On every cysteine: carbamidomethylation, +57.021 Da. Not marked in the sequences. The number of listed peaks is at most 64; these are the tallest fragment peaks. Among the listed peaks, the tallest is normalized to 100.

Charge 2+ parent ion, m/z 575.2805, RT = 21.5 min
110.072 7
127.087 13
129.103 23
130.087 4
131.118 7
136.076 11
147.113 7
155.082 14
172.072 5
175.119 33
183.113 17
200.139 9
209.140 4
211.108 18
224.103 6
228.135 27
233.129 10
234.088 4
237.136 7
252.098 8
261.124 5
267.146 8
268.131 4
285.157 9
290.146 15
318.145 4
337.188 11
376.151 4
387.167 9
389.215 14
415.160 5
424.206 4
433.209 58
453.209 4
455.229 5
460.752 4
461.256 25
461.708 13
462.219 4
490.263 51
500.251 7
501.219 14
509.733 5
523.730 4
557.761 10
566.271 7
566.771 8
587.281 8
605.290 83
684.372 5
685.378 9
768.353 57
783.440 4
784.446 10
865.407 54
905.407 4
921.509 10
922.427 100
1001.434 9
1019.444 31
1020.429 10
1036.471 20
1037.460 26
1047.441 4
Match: LNGPYDTVDR
Est. probability: 0.99
Monoisotopic mass: 1148.5462 Da
Mass error: +0.2 ppm
Matched intensity: 70%
Bonds covered: 9 of 9
Source protein: Sucrase-isomaltase, intestinal (si, A0AC58HWA7)
Position in protein: 424-433
Neutral mass: 1148.546 Da
Residues whose order the peaks leave open: none
What each peak is: 127.087 [GP-CO internal], 136.076 [immonium Y], 155.082 [GP internal], 172.072 [NG internal], 175.119 [y1], 200.139 [a2], 211.108 [b2-NH3], 228.135 [b2], 233.129 [PY-CO internal], 261.124 [PY internal], 267.146 [b3-H2O], 268.131 [b3-NH3], 285.157 [b3], 290.146 [y2], 318.145 [GPY internal], 376.151 [PYD internal], 389.215 [y3], 424.206 [y7-H2O++], 433.209 [y7++], 453.209 [y8-NH3++], 490.263 [y4], 509.733 [y9-H2O++], 566.271 [prec-H2O++], 566.771 [prec-NH3++], 587.281 [y5-H2O], 605.290 [y5], 768.353 [y6], 865.407 [y7], 905.407 [y8-NH3], 922.427 [y8], 1019.444 [y9-NH3], 1036.471 [y9]

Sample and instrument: The sample was prepared from Danio rerio. The digesting enzyme was trypsin. Spectra from Q Exactive HF, fragmentation method HCD.